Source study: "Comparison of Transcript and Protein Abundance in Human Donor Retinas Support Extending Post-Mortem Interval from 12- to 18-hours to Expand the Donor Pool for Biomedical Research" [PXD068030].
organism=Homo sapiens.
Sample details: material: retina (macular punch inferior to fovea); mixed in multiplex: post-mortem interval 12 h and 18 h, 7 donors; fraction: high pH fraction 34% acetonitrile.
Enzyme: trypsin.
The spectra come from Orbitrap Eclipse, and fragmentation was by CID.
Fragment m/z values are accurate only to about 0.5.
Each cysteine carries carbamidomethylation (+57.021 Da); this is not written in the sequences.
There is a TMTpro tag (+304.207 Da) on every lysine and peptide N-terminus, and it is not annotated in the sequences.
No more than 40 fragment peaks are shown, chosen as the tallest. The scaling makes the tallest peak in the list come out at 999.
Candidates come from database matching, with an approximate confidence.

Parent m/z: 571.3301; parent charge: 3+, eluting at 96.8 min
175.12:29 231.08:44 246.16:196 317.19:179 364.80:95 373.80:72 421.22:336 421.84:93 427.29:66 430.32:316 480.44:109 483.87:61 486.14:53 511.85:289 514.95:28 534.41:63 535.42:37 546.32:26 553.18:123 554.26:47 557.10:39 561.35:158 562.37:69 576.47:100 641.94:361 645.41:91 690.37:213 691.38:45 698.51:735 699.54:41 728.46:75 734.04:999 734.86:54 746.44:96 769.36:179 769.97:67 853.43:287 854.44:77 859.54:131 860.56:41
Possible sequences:
- ALGVTLYEMIAAR, probability 99%
Elemental formula: C71[13C]7H131N17[15N]2O21S
Error: +1.3 ppm
Cleavages seen: 10 of 12
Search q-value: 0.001
Source protein: Rhodopsin kinase GRK1 (GRK1, Q15835)
Residues: 377-389
Taxon: Homo sapiens
Termini: one end was not made by the enzyme
Residues whose order the peaks leave open: A1-G3
What each peak is: y1+ 175.12; y2+ 246.16; y3+ 317.19; b6-H2O++ 421.22; y7++ 427.29; y4+ 430.32; y8++ 483.87; b7++ 511.85; y9++ 534.41; b3+ 546.32; y5+ 561.35; y5+ 13C 562.37; b8++ 576.47; b9++ 641.94; b4+ 645.41; y6+ 690.37; y6+ 13C 691.38; b10++ 698.51; b5-H2O+ 728.46; b11++ 734.04; b5+ 746.44; b12++ 769.36; y7+ 853.43; y7+ 13C 854.44; b6+ 859.54; b6+ 13C 860.56